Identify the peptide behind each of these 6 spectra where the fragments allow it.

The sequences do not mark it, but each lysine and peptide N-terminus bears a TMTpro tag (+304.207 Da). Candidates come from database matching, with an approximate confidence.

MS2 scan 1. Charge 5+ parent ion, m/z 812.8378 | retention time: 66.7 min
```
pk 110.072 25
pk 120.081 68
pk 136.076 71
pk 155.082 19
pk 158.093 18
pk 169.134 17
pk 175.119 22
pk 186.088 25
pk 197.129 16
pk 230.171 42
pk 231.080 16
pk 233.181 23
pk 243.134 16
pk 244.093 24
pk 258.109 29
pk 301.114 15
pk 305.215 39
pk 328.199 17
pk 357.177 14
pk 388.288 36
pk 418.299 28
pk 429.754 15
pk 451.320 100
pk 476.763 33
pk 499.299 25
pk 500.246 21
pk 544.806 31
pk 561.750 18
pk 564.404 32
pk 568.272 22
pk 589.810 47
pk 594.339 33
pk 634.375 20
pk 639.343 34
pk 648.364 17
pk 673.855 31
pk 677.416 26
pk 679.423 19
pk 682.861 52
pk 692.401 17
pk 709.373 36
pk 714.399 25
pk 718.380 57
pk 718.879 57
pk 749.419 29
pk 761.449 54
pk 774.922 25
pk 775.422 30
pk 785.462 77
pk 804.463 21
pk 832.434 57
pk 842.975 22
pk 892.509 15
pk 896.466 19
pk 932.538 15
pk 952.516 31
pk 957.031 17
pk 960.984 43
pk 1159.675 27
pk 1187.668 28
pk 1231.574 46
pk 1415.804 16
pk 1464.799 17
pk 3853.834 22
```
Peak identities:
  136.076 immonium Y
  169.134 internal VP-CO
  197.129 internal VP
  243.134 internal EI
  244.093 internal DQ
  258.109 internal QE
  305.215 cleaved tag
  357.177 internal LDQ
  451.320 y1
  476.763 b5++
  564.404 y2
  589.810 b7++
  639.343 b8++
  673.855 b9-H2O++
  679.423 y6++
  682.861 b9++
  709.373 b10-H2O++
  718.380 b10++
  718.879 b10++ iso1
  774.922 b11++
  775.422 b11++ iso1
  785.462 y8++
  832.434 b12++
  842.975 y9++
  892.509 y10++
  896.466 b13++
  952.516 b5
  957.031 y11++
  960.984 b14++
Proposed sequence: RDNYVPEVSALDQEIIEVDPDTKEMLK selected as M+1 0.99
PTMs: only the fixed ones
Theoretical neutral mass: 4058.1703 Da
Cleavages seen: 16 of 26
Protein match: Small ribosomal subunit protein eS17 (RPS17, P08708)

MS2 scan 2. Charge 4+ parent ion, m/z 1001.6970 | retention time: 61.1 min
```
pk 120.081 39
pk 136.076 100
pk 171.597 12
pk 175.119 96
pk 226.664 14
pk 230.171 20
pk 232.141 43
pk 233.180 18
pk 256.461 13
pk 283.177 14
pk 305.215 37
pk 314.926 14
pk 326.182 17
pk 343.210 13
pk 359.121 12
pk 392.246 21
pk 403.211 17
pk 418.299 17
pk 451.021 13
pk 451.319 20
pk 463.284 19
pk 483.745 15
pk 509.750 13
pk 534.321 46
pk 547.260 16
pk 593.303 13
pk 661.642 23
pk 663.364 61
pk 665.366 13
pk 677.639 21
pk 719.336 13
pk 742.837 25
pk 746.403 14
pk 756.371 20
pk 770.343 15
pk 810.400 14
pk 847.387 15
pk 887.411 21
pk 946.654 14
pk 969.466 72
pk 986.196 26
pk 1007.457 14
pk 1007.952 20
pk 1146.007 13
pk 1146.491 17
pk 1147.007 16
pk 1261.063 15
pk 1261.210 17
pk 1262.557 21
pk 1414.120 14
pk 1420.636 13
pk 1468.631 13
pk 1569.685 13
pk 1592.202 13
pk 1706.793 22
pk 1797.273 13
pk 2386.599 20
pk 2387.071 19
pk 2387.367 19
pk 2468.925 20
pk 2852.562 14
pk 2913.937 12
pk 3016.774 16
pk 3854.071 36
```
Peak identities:
  120.081 immonium F
  136.076 immonium Y
  175.119 y1
  305.215 cleaved tag
  326.182 y3-NH3
  343.210 y3
  392.246 b1
  463.284 b2
  534.321 b3
  547.260 internal DFQR
  593.303 y5
  663.364 b4
  677.639 y15+++
  742.837 y11++
  746.403 b5-CH4SO
  756.371 y6
  770.343 y17+++
  810.400 b5
  887.411 y7
  1007.457 y15-NH3++
  1007.952 y15-NH3++ iso1
  1146.007 y17-H2O++
  1146.491 y17-NH3++
  1414.120 b21-H2O++
  1797.273 y29-H2O++
Proposed sequence: SAAEM[+15.9949]YGSSFDLDYDFQRDYYDRMYSYPAR selected as M+1 0.90
PTMs: oxidation on M5
Theoretical neutral mass: 4001.7474 Da
Cleavages seen: 13 of 29
Protein match: Isoform C1 of Heterogeneous nuclear ribonucleoproteins C1/C2 (HNRNPC, P07910-2)

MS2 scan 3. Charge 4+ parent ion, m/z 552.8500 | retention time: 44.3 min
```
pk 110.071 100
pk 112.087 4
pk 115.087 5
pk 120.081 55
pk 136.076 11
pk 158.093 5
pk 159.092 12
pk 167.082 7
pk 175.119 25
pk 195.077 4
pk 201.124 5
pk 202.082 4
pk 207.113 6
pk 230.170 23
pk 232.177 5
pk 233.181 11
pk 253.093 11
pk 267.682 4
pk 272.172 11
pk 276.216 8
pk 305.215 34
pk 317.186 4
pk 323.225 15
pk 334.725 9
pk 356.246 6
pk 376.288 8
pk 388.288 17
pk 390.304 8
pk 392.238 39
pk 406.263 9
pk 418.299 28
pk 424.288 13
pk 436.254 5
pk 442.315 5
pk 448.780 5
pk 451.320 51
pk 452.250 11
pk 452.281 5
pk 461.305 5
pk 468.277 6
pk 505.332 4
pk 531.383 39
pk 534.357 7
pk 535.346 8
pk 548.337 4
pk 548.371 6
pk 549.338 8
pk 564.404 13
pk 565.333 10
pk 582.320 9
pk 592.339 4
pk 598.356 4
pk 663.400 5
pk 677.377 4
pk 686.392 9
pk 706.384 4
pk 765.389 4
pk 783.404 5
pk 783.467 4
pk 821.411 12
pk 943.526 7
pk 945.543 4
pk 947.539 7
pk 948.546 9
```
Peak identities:
  110.071 immonium H
  305.215 cleaved tag
  334.725 b3++
  390.304 a1
  392.238 b4++
  418.299 b1
  442.315 y2++
  448.780 b5++
  451.320 y1
  531.383 b2
  535.346 y4++
  783.467 b4
Proposed sequence: LLHDLQIGEKK selected as M+2 0.95
PTMs: only the fixed ones
Theoretical neutral mass: 2205.3667 Da
Cleavages seen: 8 of 10
Protein match: RNA-binding protein 25 (RBM25, P49756)

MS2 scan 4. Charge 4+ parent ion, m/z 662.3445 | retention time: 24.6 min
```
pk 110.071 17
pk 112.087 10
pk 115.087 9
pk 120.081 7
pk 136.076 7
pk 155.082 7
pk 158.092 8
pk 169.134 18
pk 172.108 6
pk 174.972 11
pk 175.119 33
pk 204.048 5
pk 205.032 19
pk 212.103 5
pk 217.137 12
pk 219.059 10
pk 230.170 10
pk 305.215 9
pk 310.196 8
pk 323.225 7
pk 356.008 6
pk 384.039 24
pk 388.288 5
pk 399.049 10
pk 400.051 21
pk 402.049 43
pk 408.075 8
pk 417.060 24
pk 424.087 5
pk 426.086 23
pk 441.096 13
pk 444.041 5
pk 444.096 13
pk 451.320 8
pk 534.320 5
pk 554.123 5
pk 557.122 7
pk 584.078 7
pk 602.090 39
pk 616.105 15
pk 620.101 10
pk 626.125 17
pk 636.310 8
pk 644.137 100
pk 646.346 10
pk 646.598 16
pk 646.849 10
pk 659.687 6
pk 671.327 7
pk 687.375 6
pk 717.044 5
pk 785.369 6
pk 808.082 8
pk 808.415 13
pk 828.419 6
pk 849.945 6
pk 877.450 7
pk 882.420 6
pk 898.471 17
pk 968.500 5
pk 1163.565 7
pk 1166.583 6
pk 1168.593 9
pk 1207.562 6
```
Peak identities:
  112.087 immonium R-NH3
  158.092 y1-NH3
  175.119 y1
  305.215 cleaved tag
  646.346 prec-CH4SO++++
  646.598 prec-CH4SO++++ iso1
  646.849 prec-CH4SO++++ iso2
  671.327 y7
  687.375 b4-NH3
  785.369 y9
  849.945 y19++
  882.420 y10
  898.471 y20++
  1207.562 y15
Proposed sequence: EGRGM[+15.9949]PPPLR[+28.0313]GGPGGPGGPGGPMGR 0.35

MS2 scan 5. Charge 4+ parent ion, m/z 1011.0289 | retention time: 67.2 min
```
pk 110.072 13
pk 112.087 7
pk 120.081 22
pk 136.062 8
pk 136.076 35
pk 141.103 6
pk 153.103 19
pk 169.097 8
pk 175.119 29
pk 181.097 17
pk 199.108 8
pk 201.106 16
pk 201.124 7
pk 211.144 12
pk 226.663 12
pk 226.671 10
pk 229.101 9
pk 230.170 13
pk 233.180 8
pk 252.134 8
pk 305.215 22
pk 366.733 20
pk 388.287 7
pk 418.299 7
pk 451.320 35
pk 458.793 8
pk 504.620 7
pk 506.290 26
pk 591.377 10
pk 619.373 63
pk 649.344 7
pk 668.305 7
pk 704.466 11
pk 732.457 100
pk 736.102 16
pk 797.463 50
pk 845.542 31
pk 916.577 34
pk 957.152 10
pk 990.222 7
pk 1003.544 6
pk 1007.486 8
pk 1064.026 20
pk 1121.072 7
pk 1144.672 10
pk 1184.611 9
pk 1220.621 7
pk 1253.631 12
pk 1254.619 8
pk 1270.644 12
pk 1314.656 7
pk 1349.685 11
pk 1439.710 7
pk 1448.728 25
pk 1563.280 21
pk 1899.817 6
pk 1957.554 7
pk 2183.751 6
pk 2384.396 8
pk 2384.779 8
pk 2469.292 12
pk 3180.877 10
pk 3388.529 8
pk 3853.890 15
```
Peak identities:
  112.087 immonium R-NH3
  136.076 immonium Y
  141.103 internal AP-CO
  169.097 internal AP
  175.119 y1
  181.097 internal PT-H2O
  199.108 internal PT
  201.106 internal PM-CO
  201.124 internal SL
  229.101 internal PM
  305.215 cleaved tag
  506.290 b2
  591.377 a3
  619.373 b3
  704.466 a4
  732.457 b4
  845.542 b5
  916.577 b6
  1007.486 y17++
  1064.026 y18++
  1144.672 b8
  1253.631 y10-NH3
  1270.644 y10
  1349.685 y24++
  1439.710 y26-H2O++
  1448.728 y26++
Proposed sequence: NSLLIAPMPTASTAQILGNNESIEPYTSNIYTRR selected as M+1 0.85
PTMs: only the fixed ones
Theoretical neutral mass: 4039.1009 Da
Cleavages seen: 11 of 33
Protein match: Ribonucleoside-diphosphate reductase large subunit (RRM1, P23921)

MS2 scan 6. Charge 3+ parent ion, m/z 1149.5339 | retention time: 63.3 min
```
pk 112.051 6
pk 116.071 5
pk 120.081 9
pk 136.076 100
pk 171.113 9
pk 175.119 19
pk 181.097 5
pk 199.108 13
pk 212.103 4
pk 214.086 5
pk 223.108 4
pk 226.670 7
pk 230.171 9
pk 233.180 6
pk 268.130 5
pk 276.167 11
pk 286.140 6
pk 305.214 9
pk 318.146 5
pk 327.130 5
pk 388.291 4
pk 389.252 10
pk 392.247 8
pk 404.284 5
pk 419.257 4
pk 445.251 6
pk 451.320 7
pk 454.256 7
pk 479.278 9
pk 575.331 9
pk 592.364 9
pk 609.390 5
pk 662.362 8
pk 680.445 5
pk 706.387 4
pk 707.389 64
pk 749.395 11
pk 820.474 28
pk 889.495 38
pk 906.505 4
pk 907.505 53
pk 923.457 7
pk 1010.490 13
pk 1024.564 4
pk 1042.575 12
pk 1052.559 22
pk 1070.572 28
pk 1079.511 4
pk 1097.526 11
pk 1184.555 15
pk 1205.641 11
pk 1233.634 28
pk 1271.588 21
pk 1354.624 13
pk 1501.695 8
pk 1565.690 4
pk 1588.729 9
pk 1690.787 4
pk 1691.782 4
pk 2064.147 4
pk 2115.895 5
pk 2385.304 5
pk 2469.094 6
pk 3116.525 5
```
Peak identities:
  120.081 immonium F
  136.076 immonium Y
  171.113 internal PT-CO
  175.119 y1
  181.097 internal PT-H2O
  199.108 internal PT
  268.130 internal PTS-H2O
  276.167 y2
  286.140 internal PTS
  305.214 cleaved tag
  389.252 y3
  392.247 b1
  479.278 b2
  575.331 y4
  592.364 b3
  662.362 y5
  707.389 b4
  749.395 y6
  820.474 b5
  889.495 b6-H2O
  907.505 b6
  923.457 y8
  1010.490 y9
  1042.575 a7
  1052.559 b7-H2O
  1070.572 b7
  1079.511 y10-H2O
  1097.526 y10
  1184.555 y11
  1205.641 a8
  1233.634 b8
  1271.588 y12
  1354.624 y13-CH4SO
  1501.695 y14-CH4SO
  1565.690 y14
  1588.729 y15-CH4SO
Proposed sequence: SSLDLSYYPTSSSTSFM[+15.9949]SSSSSSSSWLTR selected as M+1 0.99
PTMs: oxidation on M17
Theoretical neutral mass: 3444.5840 Da
Cleavages seen: 20 of 28
Protein match: Emerin (EMD, P50402)

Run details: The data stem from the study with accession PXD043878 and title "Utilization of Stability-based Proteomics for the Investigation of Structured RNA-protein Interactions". Biological source: Homo sapiens. Recorded for this sample: strain: LNCaP; material: nuclear lysate. Protease for the digest: trypsin. Instrument: Orbitrap Exploris 480; fragmentation: HCD.